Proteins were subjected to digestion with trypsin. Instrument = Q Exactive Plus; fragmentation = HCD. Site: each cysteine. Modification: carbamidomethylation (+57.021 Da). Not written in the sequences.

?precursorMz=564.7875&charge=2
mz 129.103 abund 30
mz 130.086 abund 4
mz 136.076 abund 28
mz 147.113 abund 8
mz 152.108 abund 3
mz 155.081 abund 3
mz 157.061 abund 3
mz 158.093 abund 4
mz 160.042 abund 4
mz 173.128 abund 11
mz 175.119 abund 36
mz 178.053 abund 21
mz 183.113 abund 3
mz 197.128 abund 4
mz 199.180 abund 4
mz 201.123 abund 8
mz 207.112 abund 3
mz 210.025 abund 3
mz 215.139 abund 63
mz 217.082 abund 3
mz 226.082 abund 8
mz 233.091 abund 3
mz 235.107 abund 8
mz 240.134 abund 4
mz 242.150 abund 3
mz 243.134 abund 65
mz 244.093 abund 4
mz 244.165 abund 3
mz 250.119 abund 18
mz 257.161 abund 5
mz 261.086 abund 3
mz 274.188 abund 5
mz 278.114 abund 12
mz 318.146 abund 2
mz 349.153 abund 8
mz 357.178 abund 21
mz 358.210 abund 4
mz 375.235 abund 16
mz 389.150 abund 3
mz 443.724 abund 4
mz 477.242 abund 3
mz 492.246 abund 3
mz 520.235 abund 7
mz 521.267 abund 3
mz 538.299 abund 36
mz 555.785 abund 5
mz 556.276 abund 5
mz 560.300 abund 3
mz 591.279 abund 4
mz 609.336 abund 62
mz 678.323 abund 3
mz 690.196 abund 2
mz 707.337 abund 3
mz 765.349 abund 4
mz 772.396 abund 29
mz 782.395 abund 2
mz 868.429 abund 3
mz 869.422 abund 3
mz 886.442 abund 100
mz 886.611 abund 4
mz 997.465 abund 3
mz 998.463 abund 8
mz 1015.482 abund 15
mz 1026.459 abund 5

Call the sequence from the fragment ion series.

The precursor's neutral mass is 1127.560 Da, given m/z 564.7875 and charge 2+.

y ladder, starting at 19.018 for water plus a proton, read from the C-terminus:
y1 175.119: +156.101 = R
y2 274.188: +99.069 = V
y3 375.235: +101.047 = T
y4 538.299: +163.064 = Y
y5 609.336: +71.037 = A
y6 772.396: +163.060 = Y
y7 886.442: +114.046 = N
y8 1015.482: +129.040 = E
Whole peptide (MH+) minus the last y ion: 113.09 = L/I

Starting from a proton (1.007), the b series reads from the N-terminus:
b2 243.134: +242.127 = maybe E + L/I, or K + N; order not shown
b3 357.178: +114.044 = N
b4 520.235: +163.057 = Y
b5 591.279: +71.044 = A

Assigned peptide LENYAYTVR, theoretical mass 1127.561 Da. Caveat: nothing in these steps tells L from I.

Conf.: near certain
Fragment matches: y1+ at 175.119, y2+ at 274.188, y3+ at 375.235, y4+ at 538.299, y5+ at 609.336, y6+ at 772.396, y7+ at 886.442, y7++ at 443.724, y8+ at 1015.482, b2+ at 243.134, b3+ at 357.178, b4+ at 520.235, b5+ at 591.279, y1-NH3+ at 158.093, y2-NH3+ at 257.161, y3-NH3+ at 358.210, y4-NH3+ at 521.267, y7-H2O+ at 868.429, y7-NH3+ at 869.422, y8-H2O+ at 997.465, y8-NH3+ at 998.463, a2+ at 215.139, a4+ at 492.246, precursor-H2O++ at 555.785, precursor-NH3++ at 556.276, int. TV-CO at 173.128, int. TV-H2O at 183.113, int. TV at 201.123, int. YA-CO at 207.112, int. EN-H2O at 226.082, int. YA at 235.107, int. EN at 244.093, int. NY-CO at 250.119, int. NY at 278.114, int. NYA at 349.153, Imm-Y at 136.076